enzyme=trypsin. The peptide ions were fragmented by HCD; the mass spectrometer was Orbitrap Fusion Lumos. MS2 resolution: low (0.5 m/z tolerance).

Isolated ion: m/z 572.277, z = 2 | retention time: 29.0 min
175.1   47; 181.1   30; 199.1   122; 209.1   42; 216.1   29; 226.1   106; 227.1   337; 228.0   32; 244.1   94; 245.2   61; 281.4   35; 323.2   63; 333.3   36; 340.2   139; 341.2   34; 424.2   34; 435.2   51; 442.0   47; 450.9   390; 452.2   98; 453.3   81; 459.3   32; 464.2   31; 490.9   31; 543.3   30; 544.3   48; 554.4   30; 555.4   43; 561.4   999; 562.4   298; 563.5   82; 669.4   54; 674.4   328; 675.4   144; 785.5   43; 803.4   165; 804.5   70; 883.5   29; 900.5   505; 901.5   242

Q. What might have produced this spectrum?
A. ENPELPMGTR (confidence 0.99)

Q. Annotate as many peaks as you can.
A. 175.1 y1 +R | 333.3 y3 +GT | 464.2 y4 +M | 561.4 y5 +P | 281.4 y5²⁺ | 674.4 y6 +L | 803.4 y7 +E | 900.5 y8 +P | 450.9 y8²⁺ | 244.1 b2 +EN | 341.2 b3 +P | 543.3 y5-H2O | 544.3 y5-NH3 | 785.5 y7-H2O | 883.5 y8-NH3 | 226.1 b2-H2O | 227.1 b2-NH3 | 323.2 b3-H2O | 216.1 a2 | 555.4 a5 | 562.4 y5+i | 675.4 y6+i | 804.5 y7+i | 901.5 y8+i

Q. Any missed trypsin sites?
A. There are none.

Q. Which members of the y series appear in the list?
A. y1, y3, y4, y5, y6, y7 and y8.

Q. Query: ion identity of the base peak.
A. The identity of the m/z 561.4 peak is y5: the last 5 residues (PMGTR), charge 1+.